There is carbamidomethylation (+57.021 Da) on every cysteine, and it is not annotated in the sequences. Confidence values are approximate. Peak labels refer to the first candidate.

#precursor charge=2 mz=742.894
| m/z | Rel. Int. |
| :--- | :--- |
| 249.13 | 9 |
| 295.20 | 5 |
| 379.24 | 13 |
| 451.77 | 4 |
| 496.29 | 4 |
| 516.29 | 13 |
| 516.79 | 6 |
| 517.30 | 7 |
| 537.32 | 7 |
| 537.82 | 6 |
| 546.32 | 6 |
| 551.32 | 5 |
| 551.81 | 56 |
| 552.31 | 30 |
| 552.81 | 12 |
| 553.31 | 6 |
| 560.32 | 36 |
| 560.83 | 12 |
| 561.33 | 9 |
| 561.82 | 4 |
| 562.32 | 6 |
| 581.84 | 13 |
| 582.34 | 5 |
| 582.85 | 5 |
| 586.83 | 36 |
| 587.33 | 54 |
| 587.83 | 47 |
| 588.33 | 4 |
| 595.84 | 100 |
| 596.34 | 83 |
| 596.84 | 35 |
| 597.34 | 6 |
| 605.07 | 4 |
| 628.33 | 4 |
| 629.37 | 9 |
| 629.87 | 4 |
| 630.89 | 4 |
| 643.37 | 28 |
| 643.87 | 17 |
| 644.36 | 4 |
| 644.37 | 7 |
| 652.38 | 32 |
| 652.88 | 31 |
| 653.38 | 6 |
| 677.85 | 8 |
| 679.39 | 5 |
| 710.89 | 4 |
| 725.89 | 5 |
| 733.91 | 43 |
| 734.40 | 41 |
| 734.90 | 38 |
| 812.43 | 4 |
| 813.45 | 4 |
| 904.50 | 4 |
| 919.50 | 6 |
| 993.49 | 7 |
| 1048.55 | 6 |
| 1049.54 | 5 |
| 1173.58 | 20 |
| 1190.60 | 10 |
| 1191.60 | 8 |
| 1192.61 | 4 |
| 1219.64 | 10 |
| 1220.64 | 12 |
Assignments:
295.20	y2
993.49	y9
1219.64	y11
379.24	b3
919.50	b8
1048.55	b9
560.32	b10²⁺
1190.60	b11
595.84	b11²⁺
652.38	b12²⁺
904.50	y8-H2O
249.13	b2-NH3
546.32	b5-NH3
1173.58	b11-NH3
733.91	prec-H2O²⁺
1191.60	b11 iso1
Putative peptide: QHLIAREAEAAIY (high, 99%)
PTMs: none | Molecular formula: C66H105N19O20 | Calculated mass: 1483.7783 Da | Matched intensity: 30% | Backbone bonds with an ion: 8 of 12 | Taxon: Homo sapiens | Observed mass: 1483.773 Da | Specificity: one end was not made by the enzyme | Stretches of unproven order: Q1-H2, A5-A8

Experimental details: The material is from Homo sapiens. Conditions of this sample: material: neural retina; clinical group: healthy (no visual impairment). Enzymatic digestion was performed using chymotrypsin. Analysis was carried out on timsTOF Pro 2. Low-resolution MS/MS; allow 0.5 m/z on fragment masses.